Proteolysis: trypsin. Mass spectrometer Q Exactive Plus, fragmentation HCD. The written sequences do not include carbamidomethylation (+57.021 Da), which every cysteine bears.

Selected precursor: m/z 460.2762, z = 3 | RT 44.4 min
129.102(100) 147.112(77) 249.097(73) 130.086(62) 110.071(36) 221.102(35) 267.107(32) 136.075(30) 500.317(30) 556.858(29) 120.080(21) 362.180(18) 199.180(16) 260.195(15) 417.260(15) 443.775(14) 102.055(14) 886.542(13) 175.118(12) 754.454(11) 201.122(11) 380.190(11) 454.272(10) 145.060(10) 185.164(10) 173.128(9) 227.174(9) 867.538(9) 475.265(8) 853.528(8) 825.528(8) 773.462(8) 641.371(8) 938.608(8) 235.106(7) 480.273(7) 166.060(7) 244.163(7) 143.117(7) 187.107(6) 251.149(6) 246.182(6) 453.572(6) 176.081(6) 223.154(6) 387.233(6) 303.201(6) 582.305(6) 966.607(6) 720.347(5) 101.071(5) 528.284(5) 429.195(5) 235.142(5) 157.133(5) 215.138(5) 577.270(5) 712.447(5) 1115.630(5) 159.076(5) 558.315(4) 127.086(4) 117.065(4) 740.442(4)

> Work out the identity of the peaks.
147.112 y1 +K
246.182 y2 +V
303.201 y3 +G
773.462 y7
387.233 y7 2+
886.542 y8 +L
443.775 y8 2+
500.317 y9 2+ +L
556.858 y10 2+ +I
417.260 y11 3+ +H
267.107 b2 +EH
380.190 b3 +I
129.102 y1-H2O
130.086 y1-NH3
249.097 b2-H2O
362.180 b3-H2O
475.265 b4-H2O
480.273 b8-H2O 2+
1115.630 b10-H2O
558.315 b10-H2O 2+
102.055 a1
454.272 prec-H2O 3+
173.128 int(LS-CO)
199.180 int(IL-CO)
201.122 int(LS)
223.154 int(HI-CO)
227.174 int(IL)
251.149 int(HI)
101.071 imm. Q
110.071 imm. H

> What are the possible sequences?
1. EHILLSRQVGVK (99%)